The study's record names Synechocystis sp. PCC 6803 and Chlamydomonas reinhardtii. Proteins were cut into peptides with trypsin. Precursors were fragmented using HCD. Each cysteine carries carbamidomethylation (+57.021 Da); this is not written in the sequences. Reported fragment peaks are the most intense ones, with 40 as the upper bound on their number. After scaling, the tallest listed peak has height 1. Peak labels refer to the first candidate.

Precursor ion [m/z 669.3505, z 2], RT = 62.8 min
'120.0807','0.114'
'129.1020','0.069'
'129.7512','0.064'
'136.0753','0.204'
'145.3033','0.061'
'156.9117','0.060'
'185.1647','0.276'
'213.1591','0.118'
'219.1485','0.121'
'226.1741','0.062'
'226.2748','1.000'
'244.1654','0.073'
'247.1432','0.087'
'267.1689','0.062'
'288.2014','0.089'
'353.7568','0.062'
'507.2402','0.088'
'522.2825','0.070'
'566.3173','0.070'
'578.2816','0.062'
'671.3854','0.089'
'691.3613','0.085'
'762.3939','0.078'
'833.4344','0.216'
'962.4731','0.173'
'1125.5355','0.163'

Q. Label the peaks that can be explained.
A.
507.24: y5
578.28: y6
691.36: y7
762.39: y8
833.43: y9
962.47: y10
1125.54: y11
213.16: b2
129.10: y1-H2O
185.16: a2
136.08: Imm-Y

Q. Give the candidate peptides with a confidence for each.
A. VLYEAALAGSDTK [0.99]

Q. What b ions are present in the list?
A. b2.

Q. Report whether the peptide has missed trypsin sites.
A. It has none.

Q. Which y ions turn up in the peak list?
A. y5, y6, y7, y8, y9, y10 and y11.

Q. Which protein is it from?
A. eIF5Bbm (EIF5Bbp, D5LAU2, Chlamydomonas reinhardtii), residues 344 to 356.